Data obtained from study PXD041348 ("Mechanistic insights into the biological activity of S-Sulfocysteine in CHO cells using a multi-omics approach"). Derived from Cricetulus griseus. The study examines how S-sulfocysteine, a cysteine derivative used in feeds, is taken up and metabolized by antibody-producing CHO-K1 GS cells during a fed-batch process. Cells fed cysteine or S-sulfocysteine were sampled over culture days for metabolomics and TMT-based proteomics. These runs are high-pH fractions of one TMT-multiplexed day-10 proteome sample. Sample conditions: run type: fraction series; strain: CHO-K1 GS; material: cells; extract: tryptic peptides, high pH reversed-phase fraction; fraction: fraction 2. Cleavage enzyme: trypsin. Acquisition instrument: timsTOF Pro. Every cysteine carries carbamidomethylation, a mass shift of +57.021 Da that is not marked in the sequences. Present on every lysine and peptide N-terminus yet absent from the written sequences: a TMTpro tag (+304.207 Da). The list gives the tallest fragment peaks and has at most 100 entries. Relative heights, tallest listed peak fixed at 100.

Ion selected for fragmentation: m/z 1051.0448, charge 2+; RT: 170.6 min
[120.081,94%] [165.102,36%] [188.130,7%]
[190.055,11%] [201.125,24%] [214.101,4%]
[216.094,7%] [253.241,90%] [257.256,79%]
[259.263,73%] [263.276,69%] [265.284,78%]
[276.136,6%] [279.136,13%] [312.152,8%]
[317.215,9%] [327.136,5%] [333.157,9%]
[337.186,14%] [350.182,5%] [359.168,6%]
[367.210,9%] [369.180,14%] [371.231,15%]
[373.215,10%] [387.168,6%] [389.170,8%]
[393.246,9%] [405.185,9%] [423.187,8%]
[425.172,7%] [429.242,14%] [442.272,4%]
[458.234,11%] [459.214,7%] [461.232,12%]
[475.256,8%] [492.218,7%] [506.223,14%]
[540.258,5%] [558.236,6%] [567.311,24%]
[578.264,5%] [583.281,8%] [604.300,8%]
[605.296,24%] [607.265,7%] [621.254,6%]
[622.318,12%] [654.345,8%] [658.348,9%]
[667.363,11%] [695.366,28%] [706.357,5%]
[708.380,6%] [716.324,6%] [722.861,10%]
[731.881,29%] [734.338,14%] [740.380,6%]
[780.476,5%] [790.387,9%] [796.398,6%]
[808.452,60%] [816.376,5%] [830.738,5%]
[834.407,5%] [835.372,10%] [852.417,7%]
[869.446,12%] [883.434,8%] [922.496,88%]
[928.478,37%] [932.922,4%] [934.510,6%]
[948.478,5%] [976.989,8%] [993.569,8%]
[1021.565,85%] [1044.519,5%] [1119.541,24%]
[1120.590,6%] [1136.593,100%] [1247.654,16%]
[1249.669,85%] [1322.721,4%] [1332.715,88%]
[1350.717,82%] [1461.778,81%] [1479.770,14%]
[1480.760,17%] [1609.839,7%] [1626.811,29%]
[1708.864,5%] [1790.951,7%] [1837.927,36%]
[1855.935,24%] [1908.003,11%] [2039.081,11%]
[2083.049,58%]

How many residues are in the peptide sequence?
Residue count: 16.

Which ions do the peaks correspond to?
y4 (475.256), y5 +F (622.318), y7 +TE (852.417), b2 +FD (567.311), b4 +GA (695.366), b5 +L (808.452), b6 +N (922.496), b7 +V (1021.565), b8 +D (1136.593), b9 +L (1249.669), b10 +T (1350.717), b11 +E (1479.770), b12 +F (1626.811), b14 +QT (1855.935), y5-H2O (604.300), y5-NH3 (605.296), y6-NH3 (734.338), y7-H2O (834.407), y7-NH3 (835.372), y8-NH3 (948.478), b10-H2O (1332.715), b11-H2O (1461.778), b14-H2O (1837.927), a7 (993.569), a10 (1322.721), int(FQ) (276.136), int(TEFQ) (506.223), immonium F (120.081)

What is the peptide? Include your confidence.
FDGALNVDLTEFQTNL
Match confidence: high, 99%

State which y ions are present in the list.
y4, y5 and y7.

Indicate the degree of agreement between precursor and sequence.
The expected m/z is 1051.0423, making the error +2.4 ppm.

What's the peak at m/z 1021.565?
m/z: 1021.565 | Ion: b7 | Description: the first 7 residues (FDGALNV), charge 1+